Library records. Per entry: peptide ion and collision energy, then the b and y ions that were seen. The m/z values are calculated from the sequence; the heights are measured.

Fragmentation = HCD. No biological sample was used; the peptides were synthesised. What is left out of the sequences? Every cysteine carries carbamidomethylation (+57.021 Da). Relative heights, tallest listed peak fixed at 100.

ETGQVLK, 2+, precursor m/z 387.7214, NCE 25
147.113		100 (y1)
231.098		5 (b2)
244.166		7 (y4++)
260.197		65 (y2)
272.676		5 (y5++)
323.200		17 (y6++)
359.265		65 (y3)
487.324		9 (y4)
544.345		73 (y5)
645.393		8 (y6)

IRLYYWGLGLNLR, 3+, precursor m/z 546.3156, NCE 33
175.119		6 (y1)
270.192		2 (b2)
288.203		3 (y2)
343.221		2 (y6++)
383.277		2 (b3)
402.246		15 (y3)
448.245		2 (b6++)
476.756		5 (b7++)
515.330		14 (y4)
546.340		27 (b4)
572.352		100 (y5)
685.436		17 (y6)
709.403		34 (b5)
742.457		46 (y7)
895.482		6 (b6)
928.536		4 (y8)
952.504		40 (b7)
1065.588		2 (b8)
1122.609		3 (b9)

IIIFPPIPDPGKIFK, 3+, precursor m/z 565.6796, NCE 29
147.113		2 (y1)
227.175		27 (b2)
294.181		3 (y2)
340.259		7 (b3)
345.221		5 (y6++)
407.265		2 (y3)
451.261		8 (y8++)
487.328		6 (b4)
556.329		3 (y10++)
584.381		5 (b5)
604.856		100 (y11++)
678.390		6 (y12++)
681.433		2 (b6)
689.434		27 (y6)
901.514		21 (y8)
1111.651		11 (y10)
1208.704		4 (y11)

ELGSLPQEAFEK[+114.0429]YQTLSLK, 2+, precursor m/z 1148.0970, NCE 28
147.113		2 (y1)
243.134		3 (b2)
260.197		2 (y2)
300.155		2 (b3)
347.229		14 (y3)
387.187		12 (b4)
460.313		4 (y4)
500.271		9 (b5)
561.361		7 (y5)
689.419		7 (y6)
725.383		2 (b7)
852.483		11 (y7)
854.425		2 (b8)
898.465		100 (y14++)
925.463		3 (b9)
955.007		12 (y15++)
998.523		2 (y16++)
1018.502		2 (b17++)
1027.034		9 (y17++)
1072.531		1 (b10)
1083.576		2 (y18++)
1094.620		9 (y8)
1201.573		2 (b11)
1223.663		10 (y9)
1370.731		14 (y10)
1441.769		13 (y11)
1570.811		8 (y12)
1698.870		2 (y13)
1795.922		28 (y14)

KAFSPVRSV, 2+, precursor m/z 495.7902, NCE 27
200.139		18 (b2)
205.118		2 (y2)
279.174		3 (y5++)
347.208		10 (b3)
361.219		2 (y3)
393.735		3 (b7++)
434.240		8 (b4)
437.251		3 (b8++)
557.341		44 (y5)
630.361		1 (b6)
644.373		43 (y6)
791.441		100 (y7)
862.478		97 (y8)

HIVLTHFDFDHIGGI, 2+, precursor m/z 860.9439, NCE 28
246.145		6 (y3)
251.150		100 (b2)
350.219		41 (b3)
359.229		12 (y4)
463.303		18 (b4)
496.288		12 (y5)
613.304		18 (b10++)
681.833		100 (b11++)
701.409		12 (b6)
735.872		18 (y13++)
738.375		41 (b12++)
758.383		18 (y7)
766.886		29 (b13++)
792.414		12 (y14++)
795.397		29 (b14++)
1157.537		18 (y10)
1225.600		41 (b10)
1258.585		24 (y11)
1371.669		24 (y12)
1470.738		29 (y13)

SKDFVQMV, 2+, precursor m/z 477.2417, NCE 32
118.086		100 (y1)
216.134		25 (b2)
249.127		68 (y2)
289.153		5 (b5++)
331.161		25 (b3)
353.182		9 (b6++)
377.185		5 (y3)
478.230		41 (b4)
577.298		54 (b5)
705.357		48 (b6)
836.397		13 (b7)

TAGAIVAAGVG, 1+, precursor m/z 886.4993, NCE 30
173.092		5 (b2)
175.108		2 (y2)
230.114		15 (b3)
232.129		4 (y3)
301.151		100 (b4)
303.166		7 (y4)
374.203		6 (y5)
414.235		91 (b5)
473.272		11 (y6)
513.303		46 (b6)
584.340		38 (b7)
586.356		1 (y7)
655.377		20 (b8)
712.399		43 (b9)
811.467		8 (b10)

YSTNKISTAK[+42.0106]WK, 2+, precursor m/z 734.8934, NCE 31
147.113		17 (y1)
251.103		12 (b2)
333.192		39 (y2)
503.298		17 (y3)
559.322		10 (y9++)
574.335		13 (y4)
594.288		11 (b5)
609.846		14 (y10++)
653.362		23 (y11++)
675.382		16 (y5)
707.372		26 (b6)
762.414		100 (y6)
875.499		80 (y7)
966.489		5 (b9)
1003.594		20 (y8)
1117.636		15 (y9)
1136.595		13 (b10)
1218.684		5 (y10)

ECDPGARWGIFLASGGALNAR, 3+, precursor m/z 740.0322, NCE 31
175.119		15 (y1)
290.081		8 (b2)
360.199		6 (y3)
373.201		2 (y8++)
405.107		6 (b3)
473.283		11 (y4)
515.214		3 (b9++)
544.320		2 (y5)
571.756		8 (b10++)
601.342		24 (y6)
645.290		15 (b11++)
658.363		61 (y7)
701.832		7 (b12++)
745.395		100 (y8)
816.432		85 (y9)
907.495		59 (y18++)
929.516		23 (y10)
965.008		8 (y19++)
1076.585		9 (y11)
1142.505		11 (b10)
1289.573		9 (b11)

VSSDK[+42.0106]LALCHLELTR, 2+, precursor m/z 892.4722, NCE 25
175.119		7 (y1)
187.108		5 (b2)
389.251		17 (y3)
518.293		31 (y4)
559.272		24 (b5)
631.377		20 (y5)
672.356		22 (b6)
698.392		53 (y11++)
743.393		23 (b7)
755.906		24 (y12++)
768.436		36 (y6)
799.422		56 (y13++)
842.938		44 (y14++)
856.477		7 (b8)
928.467		86 (y7)
1016.508		6 (b9)
1041.551		63 (y8)
1112.588		100 (y9)
1153.567		7 (b10)
1225.672		41 (y10)
1266.651		22 (b11)
1395.694		25 (b12)

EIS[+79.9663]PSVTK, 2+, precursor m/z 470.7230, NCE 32
147.113		68 (y1)
243.134		6 (b2)
248.160		100 (y2)
347.229		31 (y3)
406.202		2 (y7++)
410.132		2 (b3)
434.261		69 (y4)
531.314		73 (y5)
698.312		14 (y6)

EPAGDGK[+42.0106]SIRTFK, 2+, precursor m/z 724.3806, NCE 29
147.113		18 (y1)
227.103		5 (b2)
294.181		14 (y2)
395.229		12 (y3)
461.279		1 (y7++)
470.188		2 (b5)
489.790		56 (y8++)
547.304		9 (y9++)
551.330		29 (y4)
575.814		32 (y10++)
611.333		37 (y11++)
651.328		5 (b12++)
659.859		100 (y12++)
664.414		12 (y5)
751.446		58 (y6)
921.552		14 (y7)
978.573		64 (y8)
1053.532		2 (b10)
1093.600		17 (y9)
1150.621		33 (y10)
1221.659		26 (y11)
1301.648		9 (b12)